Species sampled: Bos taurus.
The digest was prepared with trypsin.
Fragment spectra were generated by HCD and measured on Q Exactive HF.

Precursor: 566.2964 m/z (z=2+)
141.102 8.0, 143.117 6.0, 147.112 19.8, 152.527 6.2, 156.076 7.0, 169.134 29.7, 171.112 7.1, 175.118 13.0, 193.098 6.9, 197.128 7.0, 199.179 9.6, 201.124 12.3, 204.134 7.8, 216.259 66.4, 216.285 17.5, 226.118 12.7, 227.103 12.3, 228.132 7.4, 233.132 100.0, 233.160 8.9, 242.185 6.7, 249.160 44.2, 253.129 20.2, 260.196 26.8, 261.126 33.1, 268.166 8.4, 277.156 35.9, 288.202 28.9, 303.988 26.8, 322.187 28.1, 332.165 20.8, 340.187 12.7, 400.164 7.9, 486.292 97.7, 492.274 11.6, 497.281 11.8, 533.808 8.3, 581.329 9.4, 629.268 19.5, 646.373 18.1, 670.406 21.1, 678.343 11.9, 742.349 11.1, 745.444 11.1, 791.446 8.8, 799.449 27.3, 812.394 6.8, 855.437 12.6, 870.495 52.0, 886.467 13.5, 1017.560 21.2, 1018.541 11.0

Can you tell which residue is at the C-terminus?
Histidine (H).

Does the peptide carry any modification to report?
Yes, the peptide is modified: oxidation on M7.

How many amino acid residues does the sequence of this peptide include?
It has 9 residues.

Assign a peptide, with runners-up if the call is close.
- LYLLTQM(+15.99)PH - 99%

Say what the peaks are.
156.076 → y1
253.129 → y2
400.164 → y3
629.268 → y5
742.349 → y6
855.437 → y7
277.156 → b2
249.160 → a2
Apparently also in the isolation window: M(+15.99)IAEAIPELK [z=2] - y1 147.112, y2 260.196, b2 261.126, b3 332.165, y4 486.292, y6 670.406, y7 799.449, y8 870.495